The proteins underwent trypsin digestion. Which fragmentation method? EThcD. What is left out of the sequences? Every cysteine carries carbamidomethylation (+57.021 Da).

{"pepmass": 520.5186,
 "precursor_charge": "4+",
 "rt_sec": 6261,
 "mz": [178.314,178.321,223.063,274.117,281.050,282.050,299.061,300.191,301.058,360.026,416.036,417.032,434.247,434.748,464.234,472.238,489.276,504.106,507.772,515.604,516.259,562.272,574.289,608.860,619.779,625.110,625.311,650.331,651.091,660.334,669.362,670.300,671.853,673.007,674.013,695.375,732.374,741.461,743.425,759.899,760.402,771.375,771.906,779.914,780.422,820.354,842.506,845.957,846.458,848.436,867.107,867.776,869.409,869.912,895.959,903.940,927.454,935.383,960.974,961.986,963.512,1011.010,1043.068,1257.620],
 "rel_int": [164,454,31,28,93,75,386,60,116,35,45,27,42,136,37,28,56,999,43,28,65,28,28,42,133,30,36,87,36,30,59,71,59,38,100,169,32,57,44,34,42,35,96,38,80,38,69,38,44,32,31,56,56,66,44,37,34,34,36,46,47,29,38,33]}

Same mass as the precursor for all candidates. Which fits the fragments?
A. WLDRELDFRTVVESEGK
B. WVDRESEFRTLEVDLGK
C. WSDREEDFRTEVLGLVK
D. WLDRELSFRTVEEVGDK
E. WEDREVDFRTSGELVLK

Option C. Matched b, y, c and z ion counts: 1 for A, 0 for B, 12 for C, 0 for D and 1 for E.

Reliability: secure
Interpreted peaks: 274.117 [b_2]; 516.259 [p-NH3⁴⁺]; 562.272 [c_4]; 619.779 [c_9²⁺]; 670.300 [c_10²⁺]; 695.375 [z_12²⁺]; 741.461 [z_7]; 759.899 [z_13²⁺]; 760.402 [z_13²⁺+i]; 820.354 [c_6]; 842.506 [z_8]; 845.957 [y_14²⁺]; 846.458 [y_14²⁺+i]; 869.409 [c_14²⁺]; 869.912 [c_14²⁺+i]; 935.383 [c_7]